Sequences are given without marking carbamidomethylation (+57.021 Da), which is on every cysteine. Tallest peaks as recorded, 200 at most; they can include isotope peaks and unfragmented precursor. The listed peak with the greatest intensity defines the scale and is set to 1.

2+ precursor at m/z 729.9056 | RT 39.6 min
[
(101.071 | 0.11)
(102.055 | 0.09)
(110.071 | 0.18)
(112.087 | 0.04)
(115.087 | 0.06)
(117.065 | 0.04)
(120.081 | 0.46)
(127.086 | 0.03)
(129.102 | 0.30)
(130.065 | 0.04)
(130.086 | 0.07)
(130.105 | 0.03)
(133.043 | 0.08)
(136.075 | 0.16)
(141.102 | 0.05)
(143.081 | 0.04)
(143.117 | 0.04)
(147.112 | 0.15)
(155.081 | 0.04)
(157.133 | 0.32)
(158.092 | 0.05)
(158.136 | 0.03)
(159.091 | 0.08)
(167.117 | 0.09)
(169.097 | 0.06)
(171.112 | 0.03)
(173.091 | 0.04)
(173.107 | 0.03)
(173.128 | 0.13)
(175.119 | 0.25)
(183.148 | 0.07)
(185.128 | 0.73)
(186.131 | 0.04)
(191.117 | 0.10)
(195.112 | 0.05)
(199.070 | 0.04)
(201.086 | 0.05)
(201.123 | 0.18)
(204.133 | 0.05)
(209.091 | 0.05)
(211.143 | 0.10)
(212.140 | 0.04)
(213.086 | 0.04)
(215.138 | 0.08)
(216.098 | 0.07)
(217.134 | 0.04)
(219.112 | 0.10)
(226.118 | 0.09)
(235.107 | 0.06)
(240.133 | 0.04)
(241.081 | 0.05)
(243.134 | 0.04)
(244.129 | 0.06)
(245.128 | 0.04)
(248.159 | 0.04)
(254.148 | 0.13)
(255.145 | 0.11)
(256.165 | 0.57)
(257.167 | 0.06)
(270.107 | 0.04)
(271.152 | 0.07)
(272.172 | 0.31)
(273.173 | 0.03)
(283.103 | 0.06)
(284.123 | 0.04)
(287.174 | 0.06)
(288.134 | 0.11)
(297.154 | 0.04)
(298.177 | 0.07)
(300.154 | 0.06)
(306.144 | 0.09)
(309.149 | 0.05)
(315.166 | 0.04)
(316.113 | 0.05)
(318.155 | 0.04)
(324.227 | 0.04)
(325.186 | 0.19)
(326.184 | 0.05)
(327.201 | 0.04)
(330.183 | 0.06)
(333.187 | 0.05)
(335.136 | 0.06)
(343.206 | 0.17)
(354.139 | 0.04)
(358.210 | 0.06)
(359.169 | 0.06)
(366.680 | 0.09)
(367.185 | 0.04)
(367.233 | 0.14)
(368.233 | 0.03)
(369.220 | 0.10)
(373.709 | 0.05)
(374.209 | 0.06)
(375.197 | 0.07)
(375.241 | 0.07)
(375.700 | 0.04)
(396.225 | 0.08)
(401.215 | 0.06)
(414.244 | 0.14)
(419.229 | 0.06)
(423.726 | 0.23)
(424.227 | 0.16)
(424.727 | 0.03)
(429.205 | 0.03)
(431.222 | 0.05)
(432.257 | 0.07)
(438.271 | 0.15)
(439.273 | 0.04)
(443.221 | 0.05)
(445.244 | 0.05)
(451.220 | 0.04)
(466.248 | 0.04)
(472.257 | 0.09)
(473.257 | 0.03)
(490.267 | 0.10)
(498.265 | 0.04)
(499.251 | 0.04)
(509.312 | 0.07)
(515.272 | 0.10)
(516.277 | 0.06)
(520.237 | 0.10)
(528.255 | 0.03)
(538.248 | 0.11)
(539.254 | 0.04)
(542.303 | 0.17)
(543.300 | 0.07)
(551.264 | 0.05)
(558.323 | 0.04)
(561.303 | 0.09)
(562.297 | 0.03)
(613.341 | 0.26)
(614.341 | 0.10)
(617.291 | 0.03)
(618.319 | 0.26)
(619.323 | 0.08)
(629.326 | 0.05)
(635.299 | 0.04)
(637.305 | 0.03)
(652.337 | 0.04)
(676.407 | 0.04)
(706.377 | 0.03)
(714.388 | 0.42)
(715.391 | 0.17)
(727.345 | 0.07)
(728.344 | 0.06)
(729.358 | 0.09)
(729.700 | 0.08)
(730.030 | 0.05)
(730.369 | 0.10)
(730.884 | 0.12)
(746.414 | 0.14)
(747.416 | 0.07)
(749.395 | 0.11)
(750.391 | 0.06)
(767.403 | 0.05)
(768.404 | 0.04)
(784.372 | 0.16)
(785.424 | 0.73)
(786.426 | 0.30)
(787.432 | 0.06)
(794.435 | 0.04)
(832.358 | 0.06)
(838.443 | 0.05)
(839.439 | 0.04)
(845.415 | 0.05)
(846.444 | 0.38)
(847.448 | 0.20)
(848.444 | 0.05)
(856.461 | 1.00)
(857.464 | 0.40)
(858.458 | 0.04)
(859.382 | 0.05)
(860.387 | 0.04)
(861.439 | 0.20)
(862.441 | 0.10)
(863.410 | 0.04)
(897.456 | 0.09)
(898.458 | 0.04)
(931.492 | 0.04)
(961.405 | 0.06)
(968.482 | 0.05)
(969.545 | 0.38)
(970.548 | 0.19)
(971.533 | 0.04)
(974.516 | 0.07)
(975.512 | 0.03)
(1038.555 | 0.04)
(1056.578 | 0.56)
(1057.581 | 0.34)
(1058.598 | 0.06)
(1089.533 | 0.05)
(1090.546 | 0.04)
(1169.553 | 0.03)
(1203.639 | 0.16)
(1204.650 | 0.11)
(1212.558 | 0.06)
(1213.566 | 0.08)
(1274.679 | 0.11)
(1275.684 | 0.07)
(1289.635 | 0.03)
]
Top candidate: ALAFSLAATAQAAPR, 99%
PTMs: none | Formula: C65H107N19O19 | Theoretical neutral mass: 1457.7991 Da | Mass error: -1.7 ppm | Source protein: KH domain-containing RNA-binding protein QKI (QKI, Q96PU8) | Position in protein: 213-227 | Precursor neutral mass: 1457.797 Da | Stretches of unproven order: A1-L2
Identified fragments: immonium Q (101.071) | immonium R-17 (112.087) | internal AA-28 (115.087) | immonium F (120.081) | internal AP-28 (141.102) | internal AA (143.081) | internal AT-18 (155.081) | a2 (157.133) | y1-17 (158.092) | a2+i (158.136) | b2-18 (167.117) | internal AP (169.097) | internal AT (173.091) | internal SL-28 (173.128) | y1 (175.119) | b2 (185.128) | b2+i (186.131) | internal AF-28 (191.117) | internal SL (201.123) | internal AF (219.112) | internal AAT-18 (226.118) | internal FS (235.107) | internal AAP (240.133) | internal AAT (244.129) | y2-17 (255.145) | b3 (256.165) | b3+i (257.167) | y2 (272.172) | y2+i (273.173) | internal AFS-18 (288.134) | internal AFS (306.144) | internal AATA (315.166) | y3-17 (326.184) | y3 (343.206) | y4 (414.244) | internal LAFS (419.229) | b5-18 (472.257) | b5-18+i (473.257) | b5 (490.267) | y5 (542.303) | y6 (613.341) | y6+i (614.341) | y13-17(2+) (629.326) | y7 (714.388) | y7+i (715.391) | y8 (785.424) | y8+i (786.426) | y8+2i (787.432) | y9-18 (838.443) | y9-18+i (839.439) | y9 (856.461) | y9+i (857.464) | y10 (969.545) | y10+i (970.548) | y11 (1056.578) | y11+i (1057.581) | y12 (1203.639) | y12+i (1204.650) | y13 (1274.679) | y13+i (1275.684)

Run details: The material is from Homo sapiens. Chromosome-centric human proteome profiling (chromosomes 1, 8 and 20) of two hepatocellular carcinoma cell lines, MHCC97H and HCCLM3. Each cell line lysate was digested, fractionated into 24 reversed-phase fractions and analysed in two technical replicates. Conditions of this sample: run type: fraction series; strain: HCCLM3; material: cells; health: hepatocellular carcinoma; method: Q Exactive, data-dependent LC-MS/MS. MS/MS fragmentation: HCD.